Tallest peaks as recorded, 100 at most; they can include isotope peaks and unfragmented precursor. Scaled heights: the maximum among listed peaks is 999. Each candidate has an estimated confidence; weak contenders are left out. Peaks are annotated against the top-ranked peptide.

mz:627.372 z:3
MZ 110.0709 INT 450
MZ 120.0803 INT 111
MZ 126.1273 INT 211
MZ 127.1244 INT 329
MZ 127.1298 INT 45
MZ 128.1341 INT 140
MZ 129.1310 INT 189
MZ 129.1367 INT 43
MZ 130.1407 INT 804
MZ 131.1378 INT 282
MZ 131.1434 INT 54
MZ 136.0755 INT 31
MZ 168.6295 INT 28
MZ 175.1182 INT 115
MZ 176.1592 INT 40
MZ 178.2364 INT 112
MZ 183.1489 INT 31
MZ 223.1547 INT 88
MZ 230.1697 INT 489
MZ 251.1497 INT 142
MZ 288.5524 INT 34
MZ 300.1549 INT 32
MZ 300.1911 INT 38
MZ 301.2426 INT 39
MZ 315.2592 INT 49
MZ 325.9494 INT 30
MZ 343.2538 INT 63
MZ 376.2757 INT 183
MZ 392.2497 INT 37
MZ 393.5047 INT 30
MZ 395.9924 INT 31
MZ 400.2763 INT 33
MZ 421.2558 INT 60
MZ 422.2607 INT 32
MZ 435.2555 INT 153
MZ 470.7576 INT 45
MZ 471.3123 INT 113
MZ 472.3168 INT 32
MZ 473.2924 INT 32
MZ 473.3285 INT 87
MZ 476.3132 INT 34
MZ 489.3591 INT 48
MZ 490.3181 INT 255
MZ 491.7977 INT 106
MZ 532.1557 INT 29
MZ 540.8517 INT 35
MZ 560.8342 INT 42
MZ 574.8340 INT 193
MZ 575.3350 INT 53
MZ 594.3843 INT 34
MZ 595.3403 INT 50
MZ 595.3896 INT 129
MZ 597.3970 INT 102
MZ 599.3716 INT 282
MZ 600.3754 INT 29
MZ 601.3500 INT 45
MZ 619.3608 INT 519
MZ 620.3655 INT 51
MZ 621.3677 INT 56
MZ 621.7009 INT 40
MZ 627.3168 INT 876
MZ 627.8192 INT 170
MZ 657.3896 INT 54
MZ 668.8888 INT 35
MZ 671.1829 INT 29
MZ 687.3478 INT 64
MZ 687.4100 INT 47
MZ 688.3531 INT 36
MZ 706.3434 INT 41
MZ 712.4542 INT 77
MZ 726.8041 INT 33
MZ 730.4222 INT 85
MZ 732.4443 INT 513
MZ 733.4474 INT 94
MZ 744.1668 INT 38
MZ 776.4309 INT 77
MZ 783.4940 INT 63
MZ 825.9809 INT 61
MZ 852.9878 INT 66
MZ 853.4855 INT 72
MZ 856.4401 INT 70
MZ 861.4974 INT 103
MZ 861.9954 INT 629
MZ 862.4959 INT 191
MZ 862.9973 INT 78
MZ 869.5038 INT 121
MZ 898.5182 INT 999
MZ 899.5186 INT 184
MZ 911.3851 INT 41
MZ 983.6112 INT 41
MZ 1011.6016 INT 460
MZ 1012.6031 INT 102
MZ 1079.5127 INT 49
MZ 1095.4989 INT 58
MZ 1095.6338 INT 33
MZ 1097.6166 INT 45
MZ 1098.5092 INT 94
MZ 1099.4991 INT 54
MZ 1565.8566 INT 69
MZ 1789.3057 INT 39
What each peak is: {"110.0709": "imm H", "126.1273": "reporter", "127.1244": "reporter", "127.1298": "reporter", "128.1341": "reporter", "129.1310": "reporter", "129.1367": "reporter", "130.1407": "reporter", "131.1378": "reporter", "131.1434": "reporter", "223.1547": "internal-LH-CO", "230.1697": "whole tag", "251.1497": "internal-LH", "300.1549": "internal-LAD", "315.2592": "a1", "343.2538": "b1", "376.2757": "y1", "400.2763": "b2", "435.2555": "y5 2+", "471.3123": "b3", "472.3168": "b3 isotope", "473.2924": "y2-NH3", "490.3181": "y2", "491.7977": "y6 2+", "574.8340": "b9 2+", "575.3350": "b9 2+ isotope", "599.3716": "b4", "600.3754": "b4 isotope", "601.3500": "y3-H2O", "619.3608": "y3", "620.3655": "y3 isotope", "621.3677": "precursor-H2O 3+", "621.7009": "precursor-H2O 3+ isotope", "712.4542": "b5", "732.4443": "y4", "733.4474": "y4 isotope", "783.4940": "b6", "869.5038": "y5", "898.5182": "b7", "899.5186": "b7 isotope", "983.6112": "a8", "1011.6016": "b8", "1012.6031": "b8 isotope", "1097.6166": "y7"}
Leading candidate: (tmt)-LGAQLADLHLENK(tmt) 99%
Modified residues: a TMT 6/10/11-plex tag on the N-terminus and a TMT 6/10/11-plex tag on K13 | Formula: C78[13C]8H144N20[15N]2O24 | Calculated monoisotopic mass: 1879.0933 Da | Explained intensity: 64% | Cleavages seen: 12 of 12 | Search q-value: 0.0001 | From protein: protein-ribulosamine 3-kinase (FN3KRP, A0ABI7WIG1) | Location: 103-115 | Taxon: Felis catus | Residues the ladder does not order: none

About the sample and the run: Source organism: Felis catus. Sample details: material: kidney medulla. Proteins were proteolysed with trypsin. Analysis was carried out on Orbitrap Fusion Lumos.